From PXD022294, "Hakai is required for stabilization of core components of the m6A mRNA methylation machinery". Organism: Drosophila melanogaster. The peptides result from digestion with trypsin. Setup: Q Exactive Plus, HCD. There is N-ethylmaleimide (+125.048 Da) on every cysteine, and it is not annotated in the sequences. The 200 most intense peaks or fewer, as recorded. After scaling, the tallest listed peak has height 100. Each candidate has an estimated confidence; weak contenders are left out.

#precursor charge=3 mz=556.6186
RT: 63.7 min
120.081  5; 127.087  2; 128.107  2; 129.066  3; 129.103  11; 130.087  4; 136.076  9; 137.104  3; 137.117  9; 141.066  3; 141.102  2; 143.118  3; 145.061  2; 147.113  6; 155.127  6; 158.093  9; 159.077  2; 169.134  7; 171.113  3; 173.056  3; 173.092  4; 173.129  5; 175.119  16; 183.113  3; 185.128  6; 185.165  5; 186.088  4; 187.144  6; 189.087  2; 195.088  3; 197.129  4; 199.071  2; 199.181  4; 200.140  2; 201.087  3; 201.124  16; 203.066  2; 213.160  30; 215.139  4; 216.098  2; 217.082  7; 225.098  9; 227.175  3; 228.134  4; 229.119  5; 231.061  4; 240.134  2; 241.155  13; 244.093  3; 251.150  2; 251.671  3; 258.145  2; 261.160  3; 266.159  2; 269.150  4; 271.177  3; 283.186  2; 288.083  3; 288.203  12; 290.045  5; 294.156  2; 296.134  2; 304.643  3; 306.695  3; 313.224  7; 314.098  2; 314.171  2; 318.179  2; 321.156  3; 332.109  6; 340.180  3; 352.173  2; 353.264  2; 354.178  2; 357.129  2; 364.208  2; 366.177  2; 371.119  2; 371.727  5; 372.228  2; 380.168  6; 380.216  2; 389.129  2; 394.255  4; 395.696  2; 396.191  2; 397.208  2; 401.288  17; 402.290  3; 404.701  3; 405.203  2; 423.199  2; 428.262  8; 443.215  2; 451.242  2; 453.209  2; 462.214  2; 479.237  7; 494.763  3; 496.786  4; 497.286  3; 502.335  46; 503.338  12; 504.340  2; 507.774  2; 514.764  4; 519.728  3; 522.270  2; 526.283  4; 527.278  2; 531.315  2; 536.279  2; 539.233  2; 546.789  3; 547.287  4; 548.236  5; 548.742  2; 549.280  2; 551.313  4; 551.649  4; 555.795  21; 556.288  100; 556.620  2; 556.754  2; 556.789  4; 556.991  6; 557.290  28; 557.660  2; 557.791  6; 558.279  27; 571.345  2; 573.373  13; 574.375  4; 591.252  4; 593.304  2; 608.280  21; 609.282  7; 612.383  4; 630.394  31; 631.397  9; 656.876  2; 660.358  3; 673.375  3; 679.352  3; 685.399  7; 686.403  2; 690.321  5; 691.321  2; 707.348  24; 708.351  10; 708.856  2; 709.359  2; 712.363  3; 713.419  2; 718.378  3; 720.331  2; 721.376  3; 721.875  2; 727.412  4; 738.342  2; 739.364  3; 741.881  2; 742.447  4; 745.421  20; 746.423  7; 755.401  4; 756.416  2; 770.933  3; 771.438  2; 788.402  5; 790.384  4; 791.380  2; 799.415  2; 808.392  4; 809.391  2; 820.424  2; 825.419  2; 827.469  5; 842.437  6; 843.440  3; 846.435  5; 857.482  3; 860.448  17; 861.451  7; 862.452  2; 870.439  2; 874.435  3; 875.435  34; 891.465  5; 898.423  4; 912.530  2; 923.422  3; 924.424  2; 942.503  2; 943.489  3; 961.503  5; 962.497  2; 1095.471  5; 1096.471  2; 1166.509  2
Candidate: NAGHVEVTN(+0.98)DGATILR
Confidence in the match: very strong
Elemental formula: C69H114N22O26
Calculated monoisotopic mass: 1666.8275 Da
Error: +3.9 ppm
Bonds covered: 13 of 15
Source protein: T-complex protein 1 subunit beta (CCT2, Q9W392)
Location: 57-72
Measured neutral mass: 1666.834 Da
Residues whose order the peaks leave open: N1-A2, G3-H4
Annotation:
y1 175.119
y2 288.203
y3 401.288
y4 502.335
y4(2+) 251.671
y5 573.373
y6 630.394
y7 745.421
y8 860.448
y9 961.503
y14(2+) 741.881
b2 186.088
b4 380.168
b5 479.237
b6 608.280
b6(2+) 304.643
b7 707.348
b7(2+) 354.178
b8 808.392
b8(2+) 404.701
b9 923.422
b9(2+) 462.214
b10(2+) 519.728
b11 1095.471
b11(2+) 548.236
b12 1166.509
y2-17 271.177
y6-18 612.383
y6-18(2+) 306.695
y7-18 727.412
y7-18(2+) 364.208
y8-18 842.437
y9-18 943.489
y10-17(2+) 522.270
b3-18 225.098
b6-17 591.252
b7-17 690.321
b8-18 790.384
b8-18(2+) 395.696
b8-17(2+) 396.191
b9-18(2+) 453.209
b11-18(2+) 539.233
a2 158.093
a4 352.173
a5 451.242
a7 679.352
precursor(3+) 556.620
int. AG 129.066
int. DG-28 145.061
int. DG 173.056
int. AT 173.092
int. VT-28 173.129
int. VT-18 183.113
int. TI-28 187.144
int. TN(+0.98)-28 189.087
int. GH 195.088
int. TI-18 197.129
int. TN(+0.98)-18 199.071
int. IL-28 199.181
int. VT 201.124
int. N(+0.98)D-28 203.066
int. TI 215.139
int. TN(+0.98) 217.082
int. IL 227.175
int. VE 229.119
int. N(+0.98)D 231.061
int. DGA 244.093
int. N(+0.98)DG 288.083
int. GHV 294.156
int. TN(+0.98)D-18 314.098
int. TN(+0.98)D 332.109
int. HVE 366.177
int. TN(+0.98)DG 389.129
int. GHVE 423.199
y3 isotope 402.290
b8(2+) isotope 405.203
y4 isotope 503.338
y4 2nd isotope 504.340
b11(2+) isotope 548.742
y5 isotope 574.375
b6 isotope 609.282
y6 isotope 631.397
b7-17 isotope 691.321
b7 isotope 708.351
b7 2nd isotope 709.359
y7 isotope 746.423
b8-18 isotope 791.380
b8 isotope 809.391
y8-18 isotope 843.440
y8 isotope 861.451
y8 2nd isotope 862.452
b9 isotope 924.424
b11 isotope 1096.471